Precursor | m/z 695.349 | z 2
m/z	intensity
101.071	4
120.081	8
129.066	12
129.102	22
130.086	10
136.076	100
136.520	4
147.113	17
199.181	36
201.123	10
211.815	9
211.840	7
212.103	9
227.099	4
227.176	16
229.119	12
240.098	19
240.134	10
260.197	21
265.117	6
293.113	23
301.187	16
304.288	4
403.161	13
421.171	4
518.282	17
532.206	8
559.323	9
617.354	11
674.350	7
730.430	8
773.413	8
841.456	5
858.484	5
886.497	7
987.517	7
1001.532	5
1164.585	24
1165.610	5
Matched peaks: 147.113 [y1 +K] | 260.197 [y2 +L] | 518.282 [y4 +EE] | 617.354 [y5 +V] | 730.430 [y6 +L] | 858.484 [y7 +Q] | 987.517 [y8 +E] | 240.098 [b2 +[Gln->pyro-Glu]-QQ] | 403.161 [b3 +Y] | 532.206 [b4 +E] | 129.102 [y1-H2O] | 130.086 [y1-NH3] | 841.456 [y7-NH3] | 212.103 [a2] | 201.123 [internal-VE-CO] | 229.119 [internal-VE] | 265.117 [internal-YE-CO] | 293.113 [internal-YE] | 421.171 [internal-QYE] | 101.071 [imm. Q] | 136.076 [imm. Y]
Leading candidate: [Gln->pyro-Glu]-QQYEQLVEELK
How sure: 0.99
Other contenders: none found
Mods: cyclisation to pyroglutamate on the N-terminus
Formula: C62H96N14O22
Intensity explained: 64%
Bond coverage: 8 of 10
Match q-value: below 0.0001
Protein's organism: Bacillus subtilis
Neutral mass: 1388.683 Da

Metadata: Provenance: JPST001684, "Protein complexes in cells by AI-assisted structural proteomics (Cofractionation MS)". The sample analysed here came from Bacillus subtilis subsp. subtilis str. 168. Sample conditions: strain: 168. Proteolysis was carried out with trypsin. The instrument was Q Exactive.